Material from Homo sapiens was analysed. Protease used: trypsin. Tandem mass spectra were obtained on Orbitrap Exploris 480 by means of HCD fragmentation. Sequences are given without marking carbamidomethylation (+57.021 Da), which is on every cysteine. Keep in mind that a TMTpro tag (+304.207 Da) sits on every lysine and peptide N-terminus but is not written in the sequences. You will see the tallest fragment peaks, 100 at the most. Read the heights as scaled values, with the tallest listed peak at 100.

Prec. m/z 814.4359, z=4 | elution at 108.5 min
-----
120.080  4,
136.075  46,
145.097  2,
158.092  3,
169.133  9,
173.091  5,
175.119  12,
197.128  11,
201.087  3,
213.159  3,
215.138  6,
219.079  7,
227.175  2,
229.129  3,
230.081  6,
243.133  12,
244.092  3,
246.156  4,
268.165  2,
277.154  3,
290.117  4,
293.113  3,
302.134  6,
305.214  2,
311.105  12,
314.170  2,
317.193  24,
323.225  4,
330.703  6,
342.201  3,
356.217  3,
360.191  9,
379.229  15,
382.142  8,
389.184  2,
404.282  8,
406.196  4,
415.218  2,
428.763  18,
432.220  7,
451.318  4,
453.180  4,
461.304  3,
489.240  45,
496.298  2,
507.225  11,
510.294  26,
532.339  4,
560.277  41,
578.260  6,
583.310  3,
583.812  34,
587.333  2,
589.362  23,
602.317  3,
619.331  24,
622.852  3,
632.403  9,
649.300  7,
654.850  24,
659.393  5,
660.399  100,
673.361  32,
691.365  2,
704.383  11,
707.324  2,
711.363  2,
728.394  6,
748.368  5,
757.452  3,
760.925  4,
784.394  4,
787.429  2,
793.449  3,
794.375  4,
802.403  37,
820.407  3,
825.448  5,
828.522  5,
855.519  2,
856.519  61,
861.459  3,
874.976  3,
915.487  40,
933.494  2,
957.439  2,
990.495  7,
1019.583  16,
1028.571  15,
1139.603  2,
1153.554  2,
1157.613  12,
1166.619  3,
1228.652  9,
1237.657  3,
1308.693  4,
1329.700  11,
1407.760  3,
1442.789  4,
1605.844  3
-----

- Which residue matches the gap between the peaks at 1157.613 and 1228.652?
  A difference of 71.039 is observed; it matches alanine (A), residue mass 71.037.

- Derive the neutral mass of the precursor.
  The calculation (m/z − 1.00728) × 4 returns 3253.714 Da.

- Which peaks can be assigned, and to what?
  {"imm Y": 136.075, "int(TA-CO)": 145.097, "y1-NH3": 158.092, "int(PV-CO)": 169.133, "int(TA)": 173.091, "y1": 175.119, "int(PV)": 197.128, "int(AE)": 201.087, "int(VL)": 213.159, "int(LT)": 215.138, "int(M(+15.99)A)": 219.079, "int(IL)": 227.175, "y2-NH3": 229.129, "int(LE)": 243.133, "int(AGN(+0.98))": 244.092, "y2": 246.156, "int(APV)": 268.165, "int(YL)": 277.154, "int(M(+15.99)AA)": 290.117, "int(EY)": 293.113, "int(TAE)": 302.134, "whole tag": 305.214, "int(YM(+15.99))": 311.105, "int(AEI)": 314.170, "y3": 317.193, "int(VLE)": 342.201, "int(EIL)": 356.217, "int(PVY)": 360.191, "int(YM(+15.99)A)": 382.142, "int(M(+15.99)AAV)": 389.184, "b1": 404.282, "int(LEY)": 406.196, "int(LTAE)": 415.218, "y4": 432.220, "int(YM(+15.99)AA)": 453.180, "b2": 461.304, "y5": 489.240, "int(PVYM(+15.99))": 507.225, "b3": 532.339, "y6": 560.277, "int(PVYM(+15.99)A)": 578.260, "b4": 589.362, "a5": 632.403, "int(PVYM(+15.99)AA)": 649.300, "b5": 660.399, "y7": 673.361, "b6": 757.452, "y8-H2O": 784.394, "y8": 802.403, "a7": 828.522, "b7": 856.519, "y9": 915.487, "b8": 1019.583, "y10": 1028.571, "y11-H2O": 1139.603, "y11": 1157.613, "b9": 1166.619, "y12": 1228.652, "b10": 1237.657, "b11": 1308.693, "y13": 1329.700, "b12": 1407.760, "y14": 1442.789, "y15": 1605.844}

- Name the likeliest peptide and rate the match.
  VGAGAPVYM(+15.99)AAVLEYLTAEILELAGN(+0.98)AAR
Chance of being right: 99%

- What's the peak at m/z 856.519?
  m/z 856.519 = b7; the first 7 residues (VGAGAPV), charge 1+.

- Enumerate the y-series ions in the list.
  y1, y2, y3, y4, y5, y6, y7, y8, y9, y10, y11, y12, y13, y14 and y15.